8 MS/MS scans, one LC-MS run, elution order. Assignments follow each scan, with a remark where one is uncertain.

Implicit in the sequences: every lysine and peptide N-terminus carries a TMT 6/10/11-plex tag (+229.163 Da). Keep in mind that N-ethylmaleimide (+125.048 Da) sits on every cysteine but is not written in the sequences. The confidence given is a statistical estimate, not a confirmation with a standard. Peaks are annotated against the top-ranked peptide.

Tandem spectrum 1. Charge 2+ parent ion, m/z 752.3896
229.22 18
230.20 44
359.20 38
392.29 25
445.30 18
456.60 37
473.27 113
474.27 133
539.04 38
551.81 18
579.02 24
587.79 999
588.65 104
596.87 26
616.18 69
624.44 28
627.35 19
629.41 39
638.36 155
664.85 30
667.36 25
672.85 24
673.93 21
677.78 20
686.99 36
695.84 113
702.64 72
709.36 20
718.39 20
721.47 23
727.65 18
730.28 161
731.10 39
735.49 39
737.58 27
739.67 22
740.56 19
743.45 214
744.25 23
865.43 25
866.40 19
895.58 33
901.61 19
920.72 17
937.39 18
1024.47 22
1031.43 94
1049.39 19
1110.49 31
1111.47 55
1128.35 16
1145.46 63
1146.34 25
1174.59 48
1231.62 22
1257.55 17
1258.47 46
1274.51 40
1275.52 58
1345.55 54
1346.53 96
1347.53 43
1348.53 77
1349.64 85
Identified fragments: 359.20 (b1), 473.27 (b2), 587.79 (b8^2), 638.36 (b9^2), 743.45 (precursor-H2O^2), 1031.43 (y9), 1145.46 (y10), 1146.34 (y10 iso1), 1174.59 (b8), 1257.55 (b9-H2O), 1258.47 (b9-NH3), 1275.52 (b9)
What it could be:
#1 ENPGREFDTPL - good
Error: +5.2 ppm
Intensity explained: 47%
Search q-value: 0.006

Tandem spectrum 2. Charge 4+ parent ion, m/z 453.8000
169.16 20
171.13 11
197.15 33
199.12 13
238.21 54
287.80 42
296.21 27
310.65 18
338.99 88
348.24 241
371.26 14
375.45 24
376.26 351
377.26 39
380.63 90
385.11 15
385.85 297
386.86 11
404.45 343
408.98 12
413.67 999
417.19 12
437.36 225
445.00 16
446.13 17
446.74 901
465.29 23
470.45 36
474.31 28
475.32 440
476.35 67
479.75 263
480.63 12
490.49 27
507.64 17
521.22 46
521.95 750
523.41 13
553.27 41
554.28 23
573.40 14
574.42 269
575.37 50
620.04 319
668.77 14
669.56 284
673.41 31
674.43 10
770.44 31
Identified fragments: nothing assigned
What it could be: no confident match

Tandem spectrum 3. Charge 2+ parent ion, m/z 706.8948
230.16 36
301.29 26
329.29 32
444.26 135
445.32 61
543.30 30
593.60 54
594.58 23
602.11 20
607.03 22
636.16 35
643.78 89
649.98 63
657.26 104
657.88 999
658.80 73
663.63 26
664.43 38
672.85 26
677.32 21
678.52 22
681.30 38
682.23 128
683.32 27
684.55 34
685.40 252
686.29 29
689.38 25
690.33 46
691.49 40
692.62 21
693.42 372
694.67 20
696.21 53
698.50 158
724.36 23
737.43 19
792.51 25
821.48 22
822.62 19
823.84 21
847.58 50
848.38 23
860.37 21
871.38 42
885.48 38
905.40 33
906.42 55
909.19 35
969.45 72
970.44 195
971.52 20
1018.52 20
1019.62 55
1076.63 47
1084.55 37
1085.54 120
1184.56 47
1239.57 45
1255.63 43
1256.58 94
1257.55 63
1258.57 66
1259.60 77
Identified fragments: 301.29 (a1), 329.29 (b1), 444.26 (b2), 543.30 (b3), 690.33 (b4), 905.40 (b6), 969.45 (y8), 1018.52 (b7), 1084.55 (y9)
What it could be:
#1 VDVFTNLGYR - fair

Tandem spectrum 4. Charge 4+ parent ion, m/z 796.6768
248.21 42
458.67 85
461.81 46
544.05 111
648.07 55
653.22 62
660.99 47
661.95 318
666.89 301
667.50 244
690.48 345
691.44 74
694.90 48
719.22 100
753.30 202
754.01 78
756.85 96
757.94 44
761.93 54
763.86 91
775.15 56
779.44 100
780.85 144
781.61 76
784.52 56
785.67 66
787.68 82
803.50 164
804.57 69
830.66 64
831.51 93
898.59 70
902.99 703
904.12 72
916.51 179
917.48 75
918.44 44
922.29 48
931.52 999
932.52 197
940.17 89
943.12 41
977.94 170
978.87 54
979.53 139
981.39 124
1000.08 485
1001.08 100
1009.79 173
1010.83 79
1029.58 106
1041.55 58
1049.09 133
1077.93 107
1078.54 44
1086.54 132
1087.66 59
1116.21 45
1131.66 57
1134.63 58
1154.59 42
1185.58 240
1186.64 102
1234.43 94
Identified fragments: nothing assigned
What it could be: none found

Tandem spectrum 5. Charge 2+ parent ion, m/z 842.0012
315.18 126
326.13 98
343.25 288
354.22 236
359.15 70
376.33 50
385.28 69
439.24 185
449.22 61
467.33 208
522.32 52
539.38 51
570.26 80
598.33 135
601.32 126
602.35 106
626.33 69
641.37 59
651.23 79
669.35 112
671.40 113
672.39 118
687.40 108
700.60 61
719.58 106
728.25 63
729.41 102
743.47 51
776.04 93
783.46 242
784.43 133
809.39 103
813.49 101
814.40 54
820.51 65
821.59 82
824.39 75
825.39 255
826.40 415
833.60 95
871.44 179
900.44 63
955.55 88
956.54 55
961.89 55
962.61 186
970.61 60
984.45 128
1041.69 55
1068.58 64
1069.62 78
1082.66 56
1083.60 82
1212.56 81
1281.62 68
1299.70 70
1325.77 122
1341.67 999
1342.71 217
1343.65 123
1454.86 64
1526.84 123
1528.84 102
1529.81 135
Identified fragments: 359.15 (b1), 385.28 (y3), 598.33 (y5-NH3), 601.32 (b3), 728.25 (y6), 825.39 (b5-NH3), 955.55 (b6), 956.54 (b6 iso1), 1068.58 (b7), 1082.66 (y9), 1281.62 (b9-NH3)
What it could be:
#1 ELELQILTEPIR - tentative

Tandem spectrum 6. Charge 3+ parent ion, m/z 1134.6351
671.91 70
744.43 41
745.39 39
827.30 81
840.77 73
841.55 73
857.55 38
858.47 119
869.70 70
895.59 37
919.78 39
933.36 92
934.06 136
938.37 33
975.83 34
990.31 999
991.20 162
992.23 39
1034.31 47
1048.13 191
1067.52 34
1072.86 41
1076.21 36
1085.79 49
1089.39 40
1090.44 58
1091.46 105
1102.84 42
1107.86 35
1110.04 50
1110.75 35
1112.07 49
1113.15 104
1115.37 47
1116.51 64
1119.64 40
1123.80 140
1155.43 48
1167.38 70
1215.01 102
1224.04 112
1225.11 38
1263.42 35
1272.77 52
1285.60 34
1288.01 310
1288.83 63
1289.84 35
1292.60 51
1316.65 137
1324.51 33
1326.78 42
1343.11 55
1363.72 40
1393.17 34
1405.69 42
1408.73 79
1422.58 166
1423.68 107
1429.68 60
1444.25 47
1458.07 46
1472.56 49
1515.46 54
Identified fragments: nothing assigned
What it could be: no confident match

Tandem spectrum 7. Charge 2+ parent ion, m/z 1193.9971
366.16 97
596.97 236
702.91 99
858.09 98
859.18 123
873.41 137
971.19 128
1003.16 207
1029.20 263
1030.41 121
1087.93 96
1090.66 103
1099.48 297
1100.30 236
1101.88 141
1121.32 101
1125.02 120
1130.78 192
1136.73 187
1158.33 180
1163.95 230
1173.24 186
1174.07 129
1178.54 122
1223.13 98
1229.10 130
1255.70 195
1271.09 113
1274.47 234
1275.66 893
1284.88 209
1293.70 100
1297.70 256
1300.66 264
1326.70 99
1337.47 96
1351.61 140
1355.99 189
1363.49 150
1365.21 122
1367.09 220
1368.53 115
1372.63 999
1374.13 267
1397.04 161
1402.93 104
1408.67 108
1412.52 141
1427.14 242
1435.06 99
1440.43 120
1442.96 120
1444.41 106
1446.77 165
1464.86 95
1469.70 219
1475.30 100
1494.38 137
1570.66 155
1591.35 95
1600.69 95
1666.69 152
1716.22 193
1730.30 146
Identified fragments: nothing assigned
What it could be: none found

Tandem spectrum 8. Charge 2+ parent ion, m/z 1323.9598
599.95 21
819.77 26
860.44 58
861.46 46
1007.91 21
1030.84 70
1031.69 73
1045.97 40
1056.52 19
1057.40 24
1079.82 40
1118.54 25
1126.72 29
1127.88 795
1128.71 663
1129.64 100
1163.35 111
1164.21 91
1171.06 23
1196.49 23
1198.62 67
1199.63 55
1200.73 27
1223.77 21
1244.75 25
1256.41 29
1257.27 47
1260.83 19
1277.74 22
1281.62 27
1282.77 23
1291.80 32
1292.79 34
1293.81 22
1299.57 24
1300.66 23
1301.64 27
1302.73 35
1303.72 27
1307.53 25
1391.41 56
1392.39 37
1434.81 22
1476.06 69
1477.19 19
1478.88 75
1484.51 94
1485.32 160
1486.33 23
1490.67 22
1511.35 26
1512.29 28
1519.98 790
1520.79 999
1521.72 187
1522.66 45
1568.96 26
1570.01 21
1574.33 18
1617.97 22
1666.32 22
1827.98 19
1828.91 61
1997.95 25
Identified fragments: nothing assigned
What it could be: no peptide assigned

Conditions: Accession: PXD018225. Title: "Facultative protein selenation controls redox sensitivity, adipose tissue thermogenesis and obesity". This one is from Mus musculus. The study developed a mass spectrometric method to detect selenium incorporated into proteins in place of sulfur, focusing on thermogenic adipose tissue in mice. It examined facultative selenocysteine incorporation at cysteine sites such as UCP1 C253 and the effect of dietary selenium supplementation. Digested with trypsin. Spectra from LTQ Orbitrap Velos, fragmentation method CID. Low-resolution MS/MS; allow 0.5 m/z on fragment masses.